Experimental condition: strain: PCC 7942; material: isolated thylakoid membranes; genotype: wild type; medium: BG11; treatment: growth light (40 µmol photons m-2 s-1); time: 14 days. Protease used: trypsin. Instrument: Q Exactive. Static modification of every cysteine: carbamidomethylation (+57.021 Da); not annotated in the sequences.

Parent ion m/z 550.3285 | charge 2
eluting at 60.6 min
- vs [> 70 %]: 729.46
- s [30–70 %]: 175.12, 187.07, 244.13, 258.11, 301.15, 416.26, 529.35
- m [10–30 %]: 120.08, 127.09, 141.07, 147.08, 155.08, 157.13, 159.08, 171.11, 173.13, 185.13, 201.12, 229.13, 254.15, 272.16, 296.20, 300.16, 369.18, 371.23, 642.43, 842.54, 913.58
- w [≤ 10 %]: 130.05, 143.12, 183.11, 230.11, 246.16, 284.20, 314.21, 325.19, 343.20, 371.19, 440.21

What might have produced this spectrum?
{"ADALSLIGIAR": "very strong, 99%"}

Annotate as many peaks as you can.
143.12: internal IG-CO, 157.13: internal AL-CO, 159.08: a2, 171.11: internal IG, 173.13: internal LS-CO, 175.12: y1, 183.11: internal LS-H2O, 185.13: internal AL, 187.07: b2, 201.12: internal LS, 229.13: y2-NH3, 230.11: a3, 246.16: y2, 254.15: internal ALS-H2O, 258.11: b3, 272.16: internal ALS, 284.20: internal LIG, 296.20: internal LSL-H2O, 300.16: internal DAL, 314.21: internal LSL, 343.20: a4, 371.19: b4, 371.23: internal SLIG, 416.26: y4, 440.21: b5-H2O, 529.35: y5, 642.43: y6, 729.46: y7, 842.54: y8, 913.58: y9

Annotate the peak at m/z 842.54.
Ion: y8. m/z: 842.54. Corresponds to the last 8 residues (LSLIGIAR), charge 1+.

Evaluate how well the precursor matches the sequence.
Calc. m/z 550.3271, error +2.5 ppm.